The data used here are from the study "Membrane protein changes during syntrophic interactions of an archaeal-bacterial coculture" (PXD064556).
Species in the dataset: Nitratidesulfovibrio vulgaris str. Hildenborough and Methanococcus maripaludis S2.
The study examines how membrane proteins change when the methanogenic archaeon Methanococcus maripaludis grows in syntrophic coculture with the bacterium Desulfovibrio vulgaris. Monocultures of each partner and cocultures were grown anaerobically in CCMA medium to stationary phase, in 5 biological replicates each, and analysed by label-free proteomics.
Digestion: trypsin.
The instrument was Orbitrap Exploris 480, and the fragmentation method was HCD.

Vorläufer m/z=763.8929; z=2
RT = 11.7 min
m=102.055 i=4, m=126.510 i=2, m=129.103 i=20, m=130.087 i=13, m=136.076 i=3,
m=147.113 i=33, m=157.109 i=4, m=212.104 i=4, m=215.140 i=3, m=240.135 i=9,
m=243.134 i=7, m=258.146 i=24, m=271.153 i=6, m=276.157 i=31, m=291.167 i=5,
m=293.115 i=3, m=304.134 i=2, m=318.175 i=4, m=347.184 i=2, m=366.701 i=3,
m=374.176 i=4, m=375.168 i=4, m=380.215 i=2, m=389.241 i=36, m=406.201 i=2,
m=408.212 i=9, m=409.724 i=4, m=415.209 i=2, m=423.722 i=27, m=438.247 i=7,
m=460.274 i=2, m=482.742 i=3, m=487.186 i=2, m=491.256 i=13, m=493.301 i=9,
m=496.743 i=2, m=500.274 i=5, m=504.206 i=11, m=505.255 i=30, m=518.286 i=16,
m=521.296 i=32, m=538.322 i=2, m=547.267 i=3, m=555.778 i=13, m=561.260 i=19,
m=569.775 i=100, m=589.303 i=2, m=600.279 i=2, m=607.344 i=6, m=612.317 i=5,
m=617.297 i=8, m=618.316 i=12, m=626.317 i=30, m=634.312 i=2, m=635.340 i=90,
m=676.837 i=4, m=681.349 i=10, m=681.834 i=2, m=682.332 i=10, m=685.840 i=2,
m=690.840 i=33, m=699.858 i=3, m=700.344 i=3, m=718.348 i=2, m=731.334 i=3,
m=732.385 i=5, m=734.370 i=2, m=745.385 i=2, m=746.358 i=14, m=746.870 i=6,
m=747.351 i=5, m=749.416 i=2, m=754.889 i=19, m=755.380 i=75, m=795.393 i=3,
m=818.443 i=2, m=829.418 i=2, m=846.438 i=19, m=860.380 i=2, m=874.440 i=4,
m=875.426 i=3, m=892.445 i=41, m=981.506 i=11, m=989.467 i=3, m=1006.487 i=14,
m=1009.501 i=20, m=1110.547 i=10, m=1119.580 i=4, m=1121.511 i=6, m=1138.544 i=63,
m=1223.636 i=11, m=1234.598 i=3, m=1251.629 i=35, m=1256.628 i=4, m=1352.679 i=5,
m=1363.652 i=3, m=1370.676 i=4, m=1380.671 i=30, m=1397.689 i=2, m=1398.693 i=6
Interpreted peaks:
mz,ion
147.113,y1 +K
276.157,y2 +E
389.241,y3 +L
518.286,y4 +E
681.349,y5 +Y
795.393,y6 +N
892.445,y7 +P
1006.487,y8 +N
1119.580,y9 +L
1256.628,y10 +H
1370.676,y11 +N
685.840,y11(2+)
271.153,b2 +RN
408.212,b3 +H
521.296,b4 +L
635.340,b5 +N
366.701,b6(2+) +P
846.438,b7 +N
423.722,b7(2+)
1009.501,b8 +Y
505.255,b8(2+)
1138.544,b9 +E
569.775,b9(2+)
1251.629,b10 +L
626.317,b10(2+)
1380.671,b11 +E
690.840,b11(2+)
129.103,y1-18
130.087,y1-17
258.146,y2-18
500.274,y4-18
874.440,y7-18
875.426,y7-17
989.467,y8-17
676.837,y11-18(2+)
618.316,b5-17
829.418,b7-17
415.209,b7-17(2+)
496.743,b8-17(2+)
1121.511,b9-17
561.260,b9-17(2+)
1234.598,b10-17
1363.652,b11-17
681.834,b11-18(2+)
682.332,b11-17(2+)
380.215,a3
493.301,a4
607.344,a5
818.443,a7
981.506,a8
1110.547,a9
1223.636,a10
1352.679,a11
754.889,precursor-18(2+)
755.380,precursor-17(2+)
212.104,internal-NP
215.140,internal-EL-28
243.134,internal-EL
293.115,internal-YE
375.168,internal-PNY
406.201,internal-YEL
617.297,internal-PNYEL
102.055,imm(E)
136.076,imm(Y)
Peptide call: RNHLNPNYELEK [very strong, 99%]
Modified residues: none; Molecular formula: C66H103N21O21; Matched intensity: 87%; Bond coverage: 11 of 11; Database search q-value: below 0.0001; Residues the ladder does not order: none